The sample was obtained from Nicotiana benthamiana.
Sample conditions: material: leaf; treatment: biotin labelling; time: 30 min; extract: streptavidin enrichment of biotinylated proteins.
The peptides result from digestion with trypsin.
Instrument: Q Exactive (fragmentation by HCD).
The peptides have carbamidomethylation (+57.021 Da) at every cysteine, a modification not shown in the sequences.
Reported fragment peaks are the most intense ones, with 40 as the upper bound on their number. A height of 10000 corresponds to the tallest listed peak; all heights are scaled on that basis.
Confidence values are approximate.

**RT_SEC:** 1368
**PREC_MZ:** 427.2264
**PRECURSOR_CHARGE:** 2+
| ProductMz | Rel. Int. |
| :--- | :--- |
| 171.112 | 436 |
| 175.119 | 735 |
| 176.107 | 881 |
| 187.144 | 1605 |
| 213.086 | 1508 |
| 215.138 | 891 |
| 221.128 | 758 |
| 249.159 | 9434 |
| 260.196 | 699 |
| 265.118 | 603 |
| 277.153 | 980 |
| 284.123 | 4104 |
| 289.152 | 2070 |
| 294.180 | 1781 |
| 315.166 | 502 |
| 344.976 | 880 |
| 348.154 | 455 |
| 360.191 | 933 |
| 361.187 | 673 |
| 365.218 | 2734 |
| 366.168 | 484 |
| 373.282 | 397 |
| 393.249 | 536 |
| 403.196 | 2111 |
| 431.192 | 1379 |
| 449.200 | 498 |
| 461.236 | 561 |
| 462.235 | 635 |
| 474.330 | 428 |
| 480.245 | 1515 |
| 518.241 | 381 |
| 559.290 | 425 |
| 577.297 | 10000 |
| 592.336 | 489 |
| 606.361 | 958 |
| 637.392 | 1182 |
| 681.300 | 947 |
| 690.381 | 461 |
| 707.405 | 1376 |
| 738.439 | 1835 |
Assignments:
m/z 213.086: int. PD
m/z 249.159: a2
m/z 277.153: b2
m/z 284.123: int. PDA
m/z 289.152: y5²⁺
m/z 294.180: y2
m/z 365.218: y3
m/z 431.192: int. PDAF
m/z 462.235: y4-H2O
m/z 480.245: y4
m/z 559.290: y5-H2O
m/z 577.297: y5
m/z 690.381: y6
Proposed peptides:
  YLPDAFK: 99%
Modified residues: none | Elemental formula: C42H60N8O11 | Theoretical neutral mass: 852.4382 Da | Explained intensity: 62% | Bond coverage: 5 of 6 | Observed mass: 852.438 Da